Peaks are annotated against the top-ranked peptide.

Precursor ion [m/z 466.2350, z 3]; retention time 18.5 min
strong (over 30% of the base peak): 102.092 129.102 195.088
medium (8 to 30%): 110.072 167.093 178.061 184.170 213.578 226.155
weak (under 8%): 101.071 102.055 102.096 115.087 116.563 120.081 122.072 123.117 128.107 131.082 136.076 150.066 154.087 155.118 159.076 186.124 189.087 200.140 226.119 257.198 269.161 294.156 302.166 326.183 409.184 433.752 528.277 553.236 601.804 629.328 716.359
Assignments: 110.07 Imm-H; 167.09 a2; 195.09 b2; 269.16 y2; 294.16 b3; 326.18 y3; 409.18 b4; 528.28 y5; 553.24 b6; 601.80 y12++; 629.33 y6; 716.36 y7
Putative IDs:
  GHVDSGKSTTTGHL - near certain
Formula: C57H93N19O22 | Calculated monoisotopic mass: 1395.6743 Da | Precursor error: +6.4 ppm | Matched intensity: 28% | Cleavages seen: 9 of 13 | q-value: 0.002 | Stretches of unproven order: G1-H2, S5-G6, H13-L14

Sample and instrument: The sample derives from Homo sapiens. The sample: strain: HAP1; material: cultured cells; extract: HLA class I immunopeptides (W6/32 immunoprecipitation). The peptides were analyzed without enzymatic digestion. How were the spectra acquired? On Q Exactive HF, using HCD.